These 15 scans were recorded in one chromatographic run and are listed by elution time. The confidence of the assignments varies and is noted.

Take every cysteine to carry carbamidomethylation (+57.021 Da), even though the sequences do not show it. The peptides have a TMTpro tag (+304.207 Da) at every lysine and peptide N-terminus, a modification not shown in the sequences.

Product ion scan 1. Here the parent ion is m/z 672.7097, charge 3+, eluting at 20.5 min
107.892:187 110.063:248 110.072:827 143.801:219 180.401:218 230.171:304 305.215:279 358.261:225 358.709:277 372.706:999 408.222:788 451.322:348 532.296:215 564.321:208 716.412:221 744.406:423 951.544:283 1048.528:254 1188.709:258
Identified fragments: 451.322 is y1 +K, 951.544 is y7, 744.406 is b5, 372.706 is b5++, 408.222 is b6++ +A, 532.296 is b3-H2O, 110.072 is H immonium, 305.215 is tag ion
Putative IDs:
- STGGHALHAGSEGVK (confidence 0.90)
Molecular formula: C74[13C]14H144N22[15N]4O27 | Matched intensity: 61% | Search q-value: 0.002 | Protein: Caskin-1 (Caskin1, Q6P9K8) | Location: 399-413 | Protein's organism: Mus musculus

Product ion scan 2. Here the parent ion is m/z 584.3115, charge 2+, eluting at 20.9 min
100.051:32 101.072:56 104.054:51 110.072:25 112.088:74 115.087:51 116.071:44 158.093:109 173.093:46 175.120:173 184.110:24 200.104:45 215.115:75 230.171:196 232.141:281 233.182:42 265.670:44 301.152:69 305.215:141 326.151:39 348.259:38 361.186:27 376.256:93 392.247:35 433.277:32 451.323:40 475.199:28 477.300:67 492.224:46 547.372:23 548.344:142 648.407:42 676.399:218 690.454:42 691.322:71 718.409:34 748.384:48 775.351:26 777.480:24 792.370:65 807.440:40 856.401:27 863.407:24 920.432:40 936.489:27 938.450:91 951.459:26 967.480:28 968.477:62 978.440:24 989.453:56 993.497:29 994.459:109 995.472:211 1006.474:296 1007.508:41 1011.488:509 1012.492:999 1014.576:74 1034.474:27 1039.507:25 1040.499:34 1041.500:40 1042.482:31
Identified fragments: 175.120 is y1 +R, 232.141 is y2 +G, 361.186 is y3 +E, 492.224 is y4 +M, 691.322 is y6 +AQ, 792.370 is y7 +T, 376.256 is b1 +A, 477.300 is b2 +T, 548.344 is b3 +A, 676.399 is b4 +Q, 807.440 is b5 +M, 936.489 is b6 +E, 993.497 is b7 +G, 158.093 is y1-NH3, 215.115 is y2-NH3, 475.199 is y4-NH3, 775.351 is y7-NH3, 348.259 is a1, 648.407 is a4, 301.152 is TAQ internal, 101.072 is Q immonium, 104.054 is M immonium, 112.088 is R-NH3 immonium, 305.215 is tag ion
Putative IDs:
- ATAQMEGR (confidence 0.99)
Molecular formula: C41[13C]7H83N13[15N]2O16S | Matched intensity: 35% | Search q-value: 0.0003 | Protein: Microtubule-associated serine/threonine-protein kinase 3 (Mast3, Q3U214) | Location: 205-212 | Protein's organism: Mus musculus

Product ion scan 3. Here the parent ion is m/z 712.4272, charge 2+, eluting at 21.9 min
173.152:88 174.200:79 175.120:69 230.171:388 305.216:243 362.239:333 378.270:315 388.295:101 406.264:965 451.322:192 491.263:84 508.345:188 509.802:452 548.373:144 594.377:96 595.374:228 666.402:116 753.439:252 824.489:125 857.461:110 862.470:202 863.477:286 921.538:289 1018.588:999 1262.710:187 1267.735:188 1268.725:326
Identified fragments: 451.322 is y1 +K, 508.345 is y2 +G, 595.374 is y3 +S, 666.402 is y4 +A, 753.439 is y5 +S, 824.489 is y6 +A, 921.538 is y7 +P, 1018.588 is y8 +P, 509.802 is y8++, 406.264 is b1 +T, 378.270 is a1, 305.216 is tag ion
Putative IDs:
- TPPASASGK (confidence 0.99)
Molecular formula: C50[13C]14H108N12[15N]4O19 | Matched intensity: 62% | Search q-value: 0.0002 | Protein: Treacle protein (Tcof1, O08784) | Location: 699-707 | Protein's organism: Mus musculus

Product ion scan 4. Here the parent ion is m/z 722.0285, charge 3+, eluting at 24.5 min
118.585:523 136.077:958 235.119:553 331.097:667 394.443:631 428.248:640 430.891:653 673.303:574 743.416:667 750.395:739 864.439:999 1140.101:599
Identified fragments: 743.416 is y3 +YEK, 750.395 is b4, 864.439 is b5 +N, 235.119 is PH internal, 136.077 is Y immonium
Putative IDs:
- TTENNYCPHYEK (confidence 0.90)
Molecular formula: C82[13C]14H144N20[15N]4O30S | Matched intensity: 48% | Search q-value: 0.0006 | Protein: Ephrin-B1 (Efnb1, P52795) | Location: 307-318 | Protein's organism: Mus musculus

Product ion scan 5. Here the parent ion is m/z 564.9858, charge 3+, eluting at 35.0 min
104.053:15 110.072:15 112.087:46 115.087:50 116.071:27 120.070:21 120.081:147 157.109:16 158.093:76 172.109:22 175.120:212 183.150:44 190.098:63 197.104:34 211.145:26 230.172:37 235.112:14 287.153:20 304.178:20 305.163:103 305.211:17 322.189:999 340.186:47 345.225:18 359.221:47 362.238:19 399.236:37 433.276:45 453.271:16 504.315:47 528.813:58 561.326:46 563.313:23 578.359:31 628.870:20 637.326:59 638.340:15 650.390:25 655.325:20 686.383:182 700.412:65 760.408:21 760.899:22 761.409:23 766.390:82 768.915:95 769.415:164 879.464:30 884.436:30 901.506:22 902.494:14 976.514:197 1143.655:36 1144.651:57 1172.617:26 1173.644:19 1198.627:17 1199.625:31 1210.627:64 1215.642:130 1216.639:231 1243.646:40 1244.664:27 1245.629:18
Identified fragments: 175.120 is y1 +R, 322.189 is y2 +F, 879.464 is y7, 976.514 is y8 +P, 362.238 is b1 +G, 433.276 is b2 +A, 504.315 is b3 +A, 359.221 is b5++ +GR, 528.813 is b8++ +PLE, 628.870 is b10++ +LS, 686.383 is b11++ +D, 157.109 is y1-H2O, 158.093 is y1-NH3, 304.178 is y2-H2O, 305.163 is y2-NH3, 1172.617 is y10-NH3, 1243.646 is y11-NH3, 700.412 is b5-NH3, 399.236 is b6-NH3++, 183.150 is PL-CO internal, 211.145 is PL internal, 340.186 is PLE internal, 453.271 is PLEL internal, 112.087 is R-NH3 immonium, 120.081 is F immonium
Putative IDs:
- GAAGRPLELSDFR (confidence 0.99)
Molecular formula: C68[13C]7H122N20[15N]2O22 | Matched intensity: 60% | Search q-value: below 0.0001 | Protein: Lamina-associated polypeptide 2, isoforms beta/delta/epsilon/gamma (Tmpo, Q61029) | Location: 368-380 | Protein's organism: Mus musculus

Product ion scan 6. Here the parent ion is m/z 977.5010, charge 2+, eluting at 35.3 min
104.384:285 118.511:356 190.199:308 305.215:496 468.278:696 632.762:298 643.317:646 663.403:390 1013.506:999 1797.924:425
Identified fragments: 643.317 is y7, 1013.506 is y11, 468.278 is b1 +Y, 305.215 is tag ion
Putative IDs:
- YLSGTDAGLEGGPEAGR (confidence 0.60)

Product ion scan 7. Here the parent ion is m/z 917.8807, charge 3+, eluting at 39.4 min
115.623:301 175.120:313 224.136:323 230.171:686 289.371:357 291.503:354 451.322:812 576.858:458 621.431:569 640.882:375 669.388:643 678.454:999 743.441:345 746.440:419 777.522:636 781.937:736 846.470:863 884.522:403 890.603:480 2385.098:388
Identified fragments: 451.322 is y1 +K, 621.431 is y3 +GL, 678.454 is y4 +G, 777.522 is y5 +V, 890.603 is y6 +L, 576.858 is b5++, 640.882 is b6++ +Q, 669.388 is b7++ +G, 746.440 is b9++ +PG, 781.937 is b10++ +A, 846.470 is b11++ +E
Putative IDs:
- KENTAQGPGAEVALVGGLK (confidence 0.99)
Molecular formula: C103[13C]21H210N26[15N]6O36 | Matched intensity: 67% | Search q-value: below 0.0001 | Protein: Protein angel homolog 2 (Angel2, Q8K1C0) | Location: 487-505 | Protein's organism: Mus musculus

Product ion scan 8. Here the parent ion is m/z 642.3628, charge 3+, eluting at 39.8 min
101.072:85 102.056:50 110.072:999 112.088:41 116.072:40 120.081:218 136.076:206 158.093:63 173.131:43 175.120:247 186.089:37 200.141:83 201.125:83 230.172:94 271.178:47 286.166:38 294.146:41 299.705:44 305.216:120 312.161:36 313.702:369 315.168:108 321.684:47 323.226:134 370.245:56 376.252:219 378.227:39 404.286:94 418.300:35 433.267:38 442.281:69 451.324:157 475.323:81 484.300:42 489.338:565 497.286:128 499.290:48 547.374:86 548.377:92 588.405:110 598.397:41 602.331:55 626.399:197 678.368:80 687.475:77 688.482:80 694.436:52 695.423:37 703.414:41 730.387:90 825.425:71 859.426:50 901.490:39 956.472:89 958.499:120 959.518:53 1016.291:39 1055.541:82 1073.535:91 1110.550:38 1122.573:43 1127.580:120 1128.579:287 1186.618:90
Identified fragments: 175.120 is y1 +R, 602.331 is y5, 730.387 is y6 +Q, 859.426 is y7 +E, 958.499 is y8 +V, 1073.535 is y9 +D, 1186.618 is y10 +L, 376.252 is b1 +A, 489.338 is b2 +I, 626.399 is b3 +H, 313.702 is b3++, 370.245 is b4++ +I, 484.300 is b6++ +LD, 158.093 is y1-NH3, 598.397 is a3, 186.089 is QG internal, 101.072 is Q immonium, 102.056 is E immonium, 110.072 is H immonium, 112.088 is R-NH3 immonium, 305.216 is tag ion
Putative IDs:
- AIHILDVEQGQLER (confidence 0.90)
Molecular formula: C78[13C]7H142N22[15N]2O26 | Matched intensity: 51% | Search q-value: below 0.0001 | Protein: WD repeat-containing protein 55 (Wdr55, Q9CX97) | Location: 108-121 | Protein's organism: Mus musculus

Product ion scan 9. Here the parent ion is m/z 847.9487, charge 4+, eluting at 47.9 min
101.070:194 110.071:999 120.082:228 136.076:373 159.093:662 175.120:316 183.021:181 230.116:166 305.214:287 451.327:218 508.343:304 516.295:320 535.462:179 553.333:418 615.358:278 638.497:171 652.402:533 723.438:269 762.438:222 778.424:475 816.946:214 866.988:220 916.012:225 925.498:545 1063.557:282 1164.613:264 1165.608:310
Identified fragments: 175.120 is y1 +R, 516.295 is y5, 615.358 is y6 +V, 778.424 is y7 +Y, 1063.557 is y10 +GEV, 1164.613 is y11 +T, 553.333 is b2 +TF, 652.402 is b3 +V, 723.438 is b4 +A, 925.498 is b6 +SD, 816.946 is b12++, 916.012 is b14++ +VV, 230.116 is QT internal, 101.070 is Q immonium, 110.071 is H immonium, 120.082 is F immonium, 136.076 is Y immonium, 159.093 is W immonium, 305.214 is tag ion, 1165.608 is y11 isotope
Putative IDs:
- TFVASDWGLTHLVVHEQTGEVYVGAVNR (confidence 0.90)
Molecular formula: C147[13C]7H235N39[15N]2O45 | Matched intensity: 83% | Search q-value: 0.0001 | Protein: Plexin-A1 (Plxna1, P70206) | Location: 41-68 | Protein's organism: Mus musculus

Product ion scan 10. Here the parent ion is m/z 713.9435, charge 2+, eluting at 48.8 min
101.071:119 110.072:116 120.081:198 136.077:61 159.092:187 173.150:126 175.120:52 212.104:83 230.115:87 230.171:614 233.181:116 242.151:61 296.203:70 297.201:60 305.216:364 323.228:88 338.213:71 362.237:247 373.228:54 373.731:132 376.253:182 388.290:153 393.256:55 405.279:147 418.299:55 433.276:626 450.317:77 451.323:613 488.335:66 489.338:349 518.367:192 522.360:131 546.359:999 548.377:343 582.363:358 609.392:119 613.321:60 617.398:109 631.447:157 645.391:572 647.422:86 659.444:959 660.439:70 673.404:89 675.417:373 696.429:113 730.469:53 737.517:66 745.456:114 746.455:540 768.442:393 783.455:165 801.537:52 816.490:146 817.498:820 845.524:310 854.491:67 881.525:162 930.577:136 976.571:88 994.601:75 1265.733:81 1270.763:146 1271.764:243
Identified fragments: 451.323 is y1 +K, 582.363 is y2 +M, 768.442 is y3 +W, 881.525 is y4 +L, 362.237 is b1 +G, 433.276 is b2 +A, 546.359 is b3 +L, 659.444 is b4 +L, 845.524 is b5 +W, 976.571 is b6 +M, 405.279 is a2, 518.367 is a3, 631.447 is a4, 159.092 is W immonium, 305.216 is tag ion
Putative IDs:
- GALLWMK (confidence 0.99)
Molecular formula: C55[13C]14H113N11[15N]4O14S | Matched intensity: 43% | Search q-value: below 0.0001
Apparently also in the isolation window: AIWAALQTQASSSAK, 3+, precursor 714.41. Ions: 489.338 is b2, 522.360 is y2, 609.392 is y3, 675.417 is b3, 696.429 is y4, 746.455 is b4, 783.455 is y5, 817.498 is b5, 854.491 is y6, 930.577 is b6

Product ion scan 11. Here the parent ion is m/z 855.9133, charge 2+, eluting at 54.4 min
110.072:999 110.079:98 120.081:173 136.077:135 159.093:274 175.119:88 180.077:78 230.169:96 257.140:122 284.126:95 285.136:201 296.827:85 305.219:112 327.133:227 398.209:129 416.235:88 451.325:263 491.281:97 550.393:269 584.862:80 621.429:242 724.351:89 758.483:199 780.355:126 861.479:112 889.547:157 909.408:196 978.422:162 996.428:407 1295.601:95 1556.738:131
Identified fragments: 416.235 is y3 +HFI, 491.281 is b2 +GE, 780.355 is b4 +CE, 909.408 is b5 +E, 996.428 is b6 +S, 1295.601 is b8 +WI, 978.422 is b6-H2O, 257.140 is HF-CO internal, 285.136 is HF internal, 110.072 is H immonium, 120.081 is F immonium, 159.093 is W immonium, 305.219 is tag ion
Putative IDs:
- GECEESWIHFI (confidence 0.99)
Molecular formula: C71[13C]7H112N16[15N]2O23S | Matched intensity: 54% | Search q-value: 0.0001 | Protein: Protein phosphatase 1 regulatory subunit (Ppp1r3d, A2AJW4) | Location: 269-279 | Protein's organism: Mus musculus

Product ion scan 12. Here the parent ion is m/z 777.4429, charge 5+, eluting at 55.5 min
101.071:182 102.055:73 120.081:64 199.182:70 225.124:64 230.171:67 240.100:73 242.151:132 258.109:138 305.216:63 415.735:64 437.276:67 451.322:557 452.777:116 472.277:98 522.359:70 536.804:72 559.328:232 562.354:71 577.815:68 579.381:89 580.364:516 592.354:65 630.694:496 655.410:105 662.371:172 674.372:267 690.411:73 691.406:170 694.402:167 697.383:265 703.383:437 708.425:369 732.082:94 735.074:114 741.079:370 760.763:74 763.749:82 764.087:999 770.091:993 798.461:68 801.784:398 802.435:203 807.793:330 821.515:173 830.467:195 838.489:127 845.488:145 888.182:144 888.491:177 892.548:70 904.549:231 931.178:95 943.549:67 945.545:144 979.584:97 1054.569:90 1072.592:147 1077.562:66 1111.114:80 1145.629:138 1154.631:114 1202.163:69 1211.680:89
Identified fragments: 451.322 is y1 +K, 580.364 is y2 +E, 708.425 is y3 +Q, 821.515 is y4 +L, 892.548 is y5 +A, 979.584 is y6 +S, 655.410 is b6++, 437.276 is b6+++, 838.489 is b10++, 559.328 is b10+++, 592.354 is b11+++ +V, 945.545 is b12++ +D, 630.694 is b12+++, 674.372 is b13+++ +M, 1054.569 is b14++ +S, 703.383 is b14+++, 1111.114 is b15++ +L, 741.079 is b15+++, 1154.631 is b16++ +S, 770.091 is b16+++, 931.178 is b20+++, 562.354 is y2-H2O, 690.411 is y3-H2O, 1145.629 is b16-H2O++, 1202.163 is b17-H2O++, 240.100 is QE-H2O internal, 242.151 is LQ internal, 258.109 is QE internal, 101.071 is Q immonium, 102.055 is E immonium, 305.216 is tag ion
Putative IDs:
- RLESSKPPGDVDMSLSLLQEISALQEK (confidence 0.99)
Molecular formula: C151[13C]21H291N37[15N]6O54S | Matched intensity: 55% | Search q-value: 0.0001 | Protein: CAP-Gly domain-containing linker protein 1 (Clip1, Q922J3) | Location: 485-511 | Protein's organism: Mus musculus
Apparently also in the isolation window: EVEPALELLEPIDQK, 3+, precursor 777.78. Ions: 579.381 is y2, 662.371 is b3, 904.549 is y5, 943.549 is b6, 1072.592 is b7

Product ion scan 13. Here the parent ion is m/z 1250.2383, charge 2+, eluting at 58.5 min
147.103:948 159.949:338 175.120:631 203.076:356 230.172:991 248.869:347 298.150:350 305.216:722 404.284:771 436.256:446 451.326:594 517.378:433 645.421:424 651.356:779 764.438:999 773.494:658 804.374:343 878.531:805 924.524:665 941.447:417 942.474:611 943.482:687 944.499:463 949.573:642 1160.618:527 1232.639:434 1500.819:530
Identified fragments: 175.120 is y1 +R, 1160.618 is y9, 1500.819 is y12 +VLQ, 404.284 is b1 +V, 645.421 is b3 +LQ, 773.494 is b4 +Q, 305.216 is tag ion
Putative IDs:
- VLQQLLVLQPEQQLNIYR (confidence 0.90)
Molecular formula: C108[13C]7H192N28[15N]2O31 | Matched intensity: 27% | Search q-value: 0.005 | Protein: Phosphatidate cytidylyltransferase 1 (Cds1, P98191) | Location: 426-443 | Protein's organism: Mus musculus

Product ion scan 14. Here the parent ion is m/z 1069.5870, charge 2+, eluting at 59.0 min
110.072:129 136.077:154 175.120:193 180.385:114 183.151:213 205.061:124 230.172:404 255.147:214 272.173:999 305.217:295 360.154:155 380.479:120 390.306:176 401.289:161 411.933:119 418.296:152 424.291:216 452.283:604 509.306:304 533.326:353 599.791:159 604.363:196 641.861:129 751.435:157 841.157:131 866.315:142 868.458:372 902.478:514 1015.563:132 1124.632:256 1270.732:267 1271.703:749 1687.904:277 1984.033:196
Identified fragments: 175.120 is y1 +R, 272.173 is y2 +P, 902.478 is y8, 1015.563 is y9 +I, 1270.732 is y12 +LAA, 452.283 is b1 +F, 509.306 is b2 +G, 868.458 is b5 +PFD, 255.147 is y2-NH3, 424.291 is a1, 360.154 is PFD internal, 136.077 is Y immonium, 305.217 is tag ion
Putative IDs:
- FGPFDLAAIPIGAYEPR (confidence 0.90)
Molecular formula: C96[13C]7H153N21[15N]2O26 | Matched intensity: 50% | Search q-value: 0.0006 | Protein: N-acyl-phosphatidylethanolamine-hydrolyzing phospholipase D (Napepld, Q8BH82) | Location: 298-314 | Protein's organism: Mus musculus

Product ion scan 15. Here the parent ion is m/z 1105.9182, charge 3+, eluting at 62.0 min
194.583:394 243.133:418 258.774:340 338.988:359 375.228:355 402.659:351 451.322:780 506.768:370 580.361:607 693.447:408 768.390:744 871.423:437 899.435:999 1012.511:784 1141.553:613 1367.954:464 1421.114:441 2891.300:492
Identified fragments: 451.322 is y1 +K, 580.361 is y2 +E, 693.447 is y3 +L, 768.390 is b4, 899.435 is b5 +M, 1012.511 is b6 +L, 1141.553 is b7 +E, 243.133 is LE internal
Putative IDs:
- TTCTMLEEQVLDLEALNDELLEK (confidence 0.90)
Molecular formula: C130[13C]14H241N29[15N]4O50S2 | Matched intensity: 57% | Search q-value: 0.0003 | Protein: Citron Rho-interacting kinase (Cit, P49025) | Location: 1058-1080 | Protein's organism: Mus musculus

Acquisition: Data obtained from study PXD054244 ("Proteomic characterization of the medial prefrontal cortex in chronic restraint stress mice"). The sample originates from Mus musculus. Experimental condition: material: medial prefrontal cortex. Peptides were produced with trypsin as the protease. What were the spectra measured on? Orbitrap Fusion Lumos.